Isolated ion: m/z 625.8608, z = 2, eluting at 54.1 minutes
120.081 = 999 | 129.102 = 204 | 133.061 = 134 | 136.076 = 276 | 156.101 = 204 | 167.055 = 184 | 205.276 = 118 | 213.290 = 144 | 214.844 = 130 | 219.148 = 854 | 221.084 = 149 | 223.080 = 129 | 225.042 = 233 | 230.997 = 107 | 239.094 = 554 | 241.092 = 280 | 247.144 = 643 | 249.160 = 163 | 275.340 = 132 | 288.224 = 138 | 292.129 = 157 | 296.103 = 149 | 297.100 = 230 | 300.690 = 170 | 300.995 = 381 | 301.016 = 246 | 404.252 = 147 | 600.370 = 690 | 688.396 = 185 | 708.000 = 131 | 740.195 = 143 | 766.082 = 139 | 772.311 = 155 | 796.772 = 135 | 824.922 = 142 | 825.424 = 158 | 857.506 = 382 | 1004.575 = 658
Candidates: {"VFFGSLPVK[+72.0211]GK": "doubtful"}
Observed mass: 1249.707 Da
Ion assignments: {"404.252": "y3", "600.370": "y5", "300.690": "y5++", "857.506": "y8", "1004.575": "y9", "247.144": "b2", "129.102": "y1-H2O", "219.148": "a2", "292.129": "internal FGS", "120.081": "F immonium"}

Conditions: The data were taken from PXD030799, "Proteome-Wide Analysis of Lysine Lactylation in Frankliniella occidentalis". organism=Frankliniella sp. BIOUG14947-G11. Conditions of this sample: material: whole insect; extract: anti-lactyllysine immunoaffinity enrichment. Digest: trypsin. Mass spectrometer Q Exactive HF, fragmentation HCD.